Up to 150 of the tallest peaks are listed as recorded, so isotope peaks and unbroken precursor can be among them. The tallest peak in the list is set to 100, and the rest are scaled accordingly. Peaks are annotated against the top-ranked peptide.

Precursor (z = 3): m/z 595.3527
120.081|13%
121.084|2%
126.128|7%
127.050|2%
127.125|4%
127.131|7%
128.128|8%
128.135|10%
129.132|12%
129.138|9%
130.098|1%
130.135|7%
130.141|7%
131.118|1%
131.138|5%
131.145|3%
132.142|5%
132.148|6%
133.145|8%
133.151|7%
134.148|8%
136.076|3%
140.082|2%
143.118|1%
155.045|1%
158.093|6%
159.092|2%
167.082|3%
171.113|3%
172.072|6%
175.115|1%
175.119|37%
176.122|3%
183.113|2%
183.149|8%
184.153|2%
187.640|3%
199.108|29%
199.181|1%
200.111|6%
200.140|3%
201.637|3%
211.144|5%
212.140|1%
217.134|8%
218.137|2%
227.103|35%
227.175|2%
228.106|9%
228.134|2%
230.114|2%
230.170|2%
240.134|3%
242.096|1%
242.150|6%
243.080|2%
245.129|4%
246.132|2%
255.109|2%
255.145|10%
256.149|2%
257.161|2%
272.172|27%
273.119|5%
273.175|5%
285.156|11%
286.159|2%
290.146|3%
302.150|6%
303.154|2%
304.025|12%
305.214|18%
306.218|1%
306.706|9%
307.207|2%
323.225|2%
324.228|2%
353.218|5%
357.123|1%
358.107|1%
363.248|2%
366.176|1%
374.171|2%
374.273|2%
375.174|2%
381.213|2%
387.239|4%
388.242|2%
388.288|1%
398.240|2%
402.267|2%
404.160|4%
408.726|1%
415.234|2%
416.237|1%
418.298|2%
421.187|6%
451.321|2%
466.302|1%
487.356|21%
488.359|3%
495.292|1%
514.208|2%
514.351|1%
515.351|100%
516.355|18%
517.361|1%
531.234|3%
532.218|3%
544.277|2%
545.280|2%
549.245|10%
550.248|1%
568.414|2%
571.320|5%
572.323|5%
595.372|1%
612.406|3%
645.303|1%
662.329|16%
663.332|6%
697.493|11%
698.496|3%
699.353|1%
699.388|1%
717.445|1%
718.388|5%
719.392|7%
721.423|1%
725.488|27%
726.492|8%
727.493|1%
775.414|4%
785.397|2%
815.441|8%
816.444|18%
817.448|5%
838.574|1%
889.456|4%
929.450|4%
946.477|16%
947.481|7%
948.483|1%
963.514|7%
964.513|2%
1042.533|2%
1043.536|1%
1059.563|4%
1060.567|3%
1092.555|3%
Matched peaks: 126.128 (tag reporter), 127.125 (tag reporter), 127.131 (tag reporter), 128.128 (tag reporter), 128.135 (tag reporter), 129.132 (tag reporter), 129.138 (tag reporter), 130.135 (tag reporter), 130.141 (tag reporter), 131.138 (tag reporter), 131.145 (tag reporter), 132.142 (tag reporter), 132.148 (tag reporter), 133.145 (tag reporter), 133.151 (tag reporter), 134.148 (tag reporter), 143.118 (LG-CO internal), 158.093 (y1-NH3), 171.113 (LG internal), 172.072 (GN internal), 175.119 (y1), 176.122 (y1 13C), 183.149 (LP-CO internal), 184.153 (LP-CO internal 13C), 199.181 (LL-CO internal), 200.140 (NL-CO internal), 211.144 (LP internal), 227.175 (LL internal), 228.134 (NL internal), 242.150 (LQ internal), 273.119 (y2-NH3), 285.156 (LGN internal), 286.159 (LGN internal 13C), 290.146 (y2), 305.214 (whole tag), 306.218 (whole tag 13C), 324.228 (LPL internal), 374.273 (a1), 398.240 (LLGN internal), 402.267 (b1), 404.160 (y3-NH3), 421.187 (y3), 487.356 (a2), 488.359 (a2 13C), 495.292 (PLLGN internal), 515.351 (b2), 516.355 (b2 13C), 517.361 (b2 13C2), 531.234 (y4-H2O), 532.218 (y4-NH3), 549.245 (y4), 550.248 (y4 13C), 612.406 (b3), 645.303 (y5-NH3), 662.329 (y5), 663.332 (y5 13C), 697.493 (a4), 698.496 (a4 13C), 725.488 (b4), 726.492 (b4 13C), 727.493 (b4 13C2), 775.414 (y6), 838.574 (b5), 889.456 (y7), 929.450 (y8-NH3), 946.477 (y8), 947.481 (y8 13C), 948.483 (y8 13C2), 1042.533 (y9-NH3), 1043.536 (y9-NH3 13C), 1059.563 (y9), 1060.567 (y9 13C)
First choice: (tmtpro)-PLPLLGNLLQMDR, 99%
PTMs: a TMTpro tag on the N-terminus
Molecular formula: C74[13C]7H139N19[15N]2O21S
Calculated monoisotopic mass: 1783.0351 Da
Mass error: +0.7 ppm
Explained intensity: 61%
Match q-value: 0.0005
Source protein: Cytochrome P450 2B3 (Cyp2b3, P13107)
Species: Rattus norvegicus
Measured neutral mass: 1783.036 Da
Residues the ladder does not order: none

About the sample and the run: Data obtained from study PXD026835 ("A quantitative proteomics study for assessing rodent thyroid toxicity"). The analysed material came from Rattus norvegicus. Experimental condition: strain: Wistar (RjHan:WI), male; material: liver; fraction: 2. The peptides come from proteins digested with trypsin. Which instrument and fragmentation? Q Exactive HF and HCD.